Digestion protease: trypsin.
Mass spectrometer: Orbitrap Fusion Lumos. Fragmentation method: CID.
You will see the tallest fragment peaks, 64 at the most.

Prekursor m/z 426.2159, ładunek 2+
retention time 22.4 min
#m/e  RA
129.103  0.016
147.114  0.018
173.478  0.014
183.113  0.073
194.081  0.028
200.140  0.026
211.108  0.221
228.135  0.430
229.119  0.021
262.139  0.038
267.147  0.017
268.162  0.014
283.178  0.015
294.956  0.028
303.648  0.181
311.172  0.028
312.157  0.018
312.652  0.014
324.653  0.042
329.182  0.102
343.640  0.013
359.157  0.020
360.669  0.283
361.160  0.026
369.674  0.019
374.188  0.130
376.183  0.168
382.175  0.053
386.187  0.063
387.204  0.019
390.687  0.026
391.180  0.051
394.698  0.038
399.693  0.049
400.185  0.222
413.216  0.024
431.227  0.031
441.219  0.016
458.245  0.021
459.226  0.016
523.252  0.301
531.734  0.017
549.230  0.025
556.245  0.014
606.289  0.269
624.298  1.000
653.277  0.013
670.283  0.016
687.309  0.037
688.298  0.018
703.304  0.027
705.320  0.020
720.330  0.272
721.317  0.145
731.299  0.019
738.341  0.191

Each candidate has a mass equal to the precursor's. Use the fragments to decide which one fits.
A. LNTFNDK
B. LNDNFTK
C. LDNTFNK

A, i.e. LNTFNDK.

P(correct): 99%
Fragment matches:
y5	624.298
b2	228.135
y4	523.252
y6-H2O++	360.669
y6-H2O	720.330
y5-H2O	606.289
b2-NH3	211.108
y6	738.341
y5-H2O++	303.648
y3	376.183
y6-NH3	721.317
b3	329.182
y2	262.139
b6-H2O	687.309
b3-H2O	311.172
y6-NH3++	361.160
a2	200.140
b4-H2O	458.245
b6	705.320
y3-NH3	359.157
y6++	369.674
y1	147.114
b3-NH3	312.157
b6-NH3	688.298
y1-H2O	129.103
b4-NH3	459.226
y5++	312.652